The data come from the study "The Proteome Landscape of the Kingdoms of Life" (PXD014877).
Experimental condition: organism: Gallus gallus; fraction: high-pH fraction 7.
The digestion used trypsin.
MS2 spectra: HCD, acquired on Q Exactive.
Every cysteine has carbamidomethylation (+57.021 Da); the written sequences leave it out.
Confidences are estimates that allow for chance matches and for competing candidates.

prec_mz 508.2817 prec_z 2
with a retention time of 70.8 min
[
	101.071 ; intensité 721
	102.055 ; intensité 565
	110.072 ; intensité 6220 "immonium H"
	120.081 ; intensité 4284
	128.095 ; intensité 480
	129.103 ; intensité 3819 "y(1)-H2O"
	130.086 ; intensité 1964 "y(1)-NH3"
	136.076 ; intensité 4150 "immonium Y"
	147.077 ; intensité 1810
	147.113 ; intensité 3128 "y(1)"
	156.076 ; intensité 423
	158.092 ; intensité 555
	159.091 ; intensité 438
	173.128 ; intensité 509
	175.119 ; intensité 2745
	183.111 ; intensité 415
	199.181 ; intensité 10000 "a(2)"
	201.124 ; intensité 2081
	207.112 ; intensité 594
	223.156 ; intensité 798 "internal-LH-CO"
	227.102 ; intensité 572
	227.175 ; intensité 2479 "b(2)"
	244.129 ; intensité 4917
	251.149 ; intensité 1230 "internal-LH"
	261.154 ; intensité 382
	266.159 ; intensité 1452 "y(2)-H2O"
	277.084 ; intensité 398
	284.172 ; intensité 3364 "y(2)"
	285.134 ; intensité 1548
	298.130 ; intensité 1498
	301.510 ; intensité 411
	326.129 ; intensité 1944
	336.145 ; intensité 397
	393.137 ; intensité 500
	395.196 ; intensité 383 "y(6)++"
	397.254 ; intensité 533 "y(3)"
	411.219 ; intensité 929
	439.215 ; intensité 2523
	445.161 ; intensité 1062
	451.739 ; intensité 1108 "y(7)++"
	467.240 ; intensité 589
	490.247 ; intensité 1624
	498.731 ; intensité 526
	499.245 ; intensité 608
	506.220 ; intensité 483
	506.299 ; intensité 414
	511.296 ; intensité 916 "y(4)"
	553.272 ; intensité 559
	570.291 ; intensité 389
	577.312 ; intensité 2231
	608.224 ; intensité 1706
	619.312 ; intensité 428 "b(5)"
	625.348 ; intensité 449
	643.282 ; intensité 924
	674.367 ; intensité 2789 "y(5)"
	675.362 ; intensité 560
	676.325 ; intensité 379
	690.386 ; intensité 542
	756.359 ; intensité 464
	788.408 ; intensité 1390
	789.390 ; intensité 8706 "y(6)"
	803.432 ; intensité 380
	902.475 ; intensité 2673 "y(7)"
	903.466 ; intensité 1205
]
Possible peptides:
* LLDYNLHK [99%]
Elemental formula: C47H74N12O13 | Calculated monoisotopic mass: 1014.5498 Da | Organism: Gallus gallus